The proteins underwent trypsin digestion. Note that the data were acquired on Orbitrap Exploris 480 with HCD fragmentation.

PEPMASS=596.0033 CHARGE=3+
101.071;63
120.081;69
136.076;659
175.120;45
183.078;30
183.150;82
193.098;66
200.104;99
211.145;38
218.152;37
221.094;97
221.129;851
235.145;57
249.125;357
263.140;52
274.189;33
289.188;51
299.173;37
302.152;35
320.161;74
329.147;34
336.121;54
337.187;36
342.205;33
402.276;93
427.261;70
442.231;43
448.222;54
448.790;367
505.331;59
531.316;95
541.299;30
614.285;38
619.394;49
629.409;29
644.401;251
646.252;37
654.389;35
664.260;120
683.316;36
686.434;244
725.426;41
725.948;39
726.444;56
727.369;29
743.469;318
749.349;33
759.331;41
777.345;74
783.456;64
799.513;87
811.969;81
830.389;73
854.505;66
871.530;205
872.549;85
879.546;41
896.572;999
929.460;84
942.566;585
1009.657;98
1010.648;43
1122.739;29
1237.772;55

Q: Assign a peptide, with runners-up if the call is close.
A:
1. YGDGGVDLLPIGNLVKR [99%]

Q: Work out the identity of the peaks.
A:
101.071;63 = none
120.081;69 = none
136.076;659 = Y immonium
175.120;45 = y1+
183.078;30 = none
183.150;82 = int. LP-CO
193.098;66 = a2+
200.104;99 = none
211.145;38 = int. LP
218.152;37 = none
221.094;97 = b2+
221.129;851 = none
235.145;57 = none
249.125;357 = none
263.140;52 = none
274.189;33 = none
289.188;51 = none
299.173;37 = none
302.152;35 = none
320.161;74 = none
329.147;34 = int. DGGV
336.121;54 = b3+
337.187;36 = none
342.205;33 = int. DLL
402.276;93 = none
427.261;70 = none
442.231;43 = none
448.222;54 = none
448.790;367 = y8++
505.331;59 = y9++
531.316;95 = none
541.299;30 = none
614.285;38 = none
619.394;49 = y11++
629.409;29 = y5+
644.401;251 = none
646.252;37 = b7-H2O+
654.389;35 = none
664.260;120 = b7+
683.316;36 = none
686.434;244 = y6+
725.426;41 = none
725.948;39 = y14++
726.444;56 = y14++ 13C
727.369;29 = none
743.469;318 = none
749.349;33 = a8+
759.331;41 = b8-H2O+
777.345;74 = b8+
783.456;64 = y15++
799.513;87 = y7+
811.969;81 = y16++
830.389;73 = none
854.505;66 = none
871.530;205 = none
872.549;85 = none
879.546;41 = y8-NH3+
896.572;999 = y8+
929.460;84 = none
942.566;585 = none
1009.657;98 = y9+
1010.648;43 = none
1122.739;29 = y10+
1237.772;55 = y11+

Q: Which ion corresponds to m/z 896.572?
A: m/z 896.572, ion y8+, the last 8 residues (PIGNLVKR), charge 1+.

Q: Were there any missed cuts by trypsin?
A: Missed after K16; count 1.

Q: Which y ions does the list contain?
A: y1, y5, y6, y7, y8, y9, y10, y11, y14, y15 and y16.

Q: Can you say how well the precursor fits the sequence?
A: Calculated m/z 596.0001 implies an error of +5.4 ppm.